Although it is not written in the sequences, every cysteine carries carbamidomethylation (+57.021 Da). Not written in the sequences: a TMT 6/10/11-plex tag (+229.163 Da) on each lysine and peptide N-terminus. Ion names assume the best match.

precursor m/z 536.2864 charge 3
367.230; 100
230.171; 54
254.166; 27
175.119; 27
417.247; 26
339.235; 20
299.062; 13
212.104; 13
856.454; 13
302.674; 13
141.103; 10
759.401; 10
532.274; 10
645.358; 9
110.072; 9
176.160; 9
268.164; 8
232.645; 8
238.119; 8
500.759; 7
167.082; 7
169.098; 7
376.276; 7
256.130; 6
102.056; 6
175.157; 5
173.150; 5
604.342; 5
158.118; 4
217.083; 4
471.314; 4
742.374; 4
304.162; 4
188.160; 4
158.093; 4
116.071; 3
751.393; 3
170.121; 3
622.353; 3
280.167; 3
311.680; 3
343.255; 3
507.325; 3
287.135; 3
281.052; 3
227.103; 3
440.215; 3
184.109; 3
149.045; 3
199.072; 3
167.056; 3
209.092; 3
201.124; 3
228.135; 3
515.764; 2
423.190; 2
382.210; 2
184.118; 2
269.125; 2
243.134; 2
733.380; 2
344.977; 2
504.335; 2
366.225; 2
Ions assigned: {"y1 +R": 175.119, "y2 +E": 304.162, "y3 +L": 417.247, "y4 +D": 532.274, "y5 +L": 645.358, "y6 +N": 759.401, "y7 +P": 856.454, "b1 +H": 367.230, "b1²⁺": 184.118, "b2²⁺ +P": 232.645, "b3²⁺ +A": 268.164, "b4 +S": 622.353, "b4²⁺": 311.680, "b5 +E": 751.393, "y1-NH3": 158.093, "y2-NH3": 287.135, "y6-NH3": 742.374, "b4-H2O": 604.342, "b4-H2O²⁺": 302.674, "b5-H2O": 733.380, "a1": 339.235, "a3": 507.325, "PA-CO internal": 141.103, "PA internal": 169.098, "PN-CO internal": 184.109, "SE-H2O internal": 199.072, "EP-H2O internal": 209.092, "PN internal": 212.104, "SE internal": 217.083, "EP internal": 227.103, "NL internal": 228.135, "PAS-H2O internal": 238.119, "LE internal": 243.134, "PAS internal": 256.130, "PNLD internal": 440.215, "imm(E)": 102.056, "imm(H)": 110.072, "whole tag": 230.171}
Peptide: HPASEPNLDLER [almost certain, 99%]
PTMs: only the fixed ones | Matched intensity: 76% | Bond coverage: 11 of 11 | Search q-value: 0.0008 | Source protein: Microtubule-actin cross-linking factor 1, isoforms 1/2/3/4 (Macf1, Q9QXZ0) | Residues: 1233-1244 | Protein's organism: Mus musculus | Observed mass: 1605.837 Da

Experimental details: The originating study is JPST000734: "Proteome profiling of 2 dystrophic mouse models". The biological material was derived from Mus musculus. Sample details: strain: C57BL/6 background; material: tibialis anterior muscle; health: mixed: healthy and Duchenne muscular dystrophy models; time: 80 weeks of age; multiplexed genotypes: wild type, mdx, mdx52 (3 mice each); fraction: IEF fraction 66. Digested with trypsin. The instrument in this experiment was Q Exactive; ions were fragmented by HCD.